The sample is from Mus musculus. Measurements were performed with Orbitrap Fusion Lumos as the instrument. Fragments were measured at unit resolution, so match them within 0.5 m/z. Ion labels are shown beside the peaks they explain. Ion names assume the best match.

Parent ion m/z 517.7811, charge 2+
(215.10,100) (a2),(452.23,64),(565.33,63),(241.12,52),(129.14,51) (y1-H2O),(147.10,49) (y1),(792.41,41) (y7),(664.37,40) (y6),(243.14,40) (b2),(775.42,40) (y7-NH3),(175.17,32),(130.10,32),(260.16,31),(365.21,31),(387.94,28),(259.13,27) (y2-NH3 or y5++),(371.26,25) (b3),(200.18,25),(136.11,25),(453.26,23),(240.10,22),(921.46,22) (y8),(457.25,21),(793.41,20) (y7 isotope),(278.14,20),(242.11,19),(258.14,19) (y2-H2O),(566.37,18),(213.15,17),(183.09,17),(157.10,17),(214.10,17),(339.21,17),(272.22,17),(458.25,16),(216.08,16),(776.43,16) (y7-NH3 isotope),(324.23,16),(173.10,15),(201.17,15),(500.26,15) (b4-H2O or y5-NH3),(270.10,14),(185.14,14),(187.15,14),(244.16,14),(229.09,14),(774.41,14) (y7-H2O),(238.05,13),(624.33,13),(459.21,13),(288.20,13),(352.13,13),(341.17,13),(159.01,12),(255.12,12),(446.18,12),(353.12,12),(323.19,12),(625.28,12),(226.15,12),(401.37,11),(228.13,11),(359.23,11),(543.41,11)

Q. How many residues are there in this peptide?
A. 9 amino acid residues.

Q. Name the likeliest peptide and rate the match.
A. IEKM(+15.99)VAAEK
Probability correct: 95%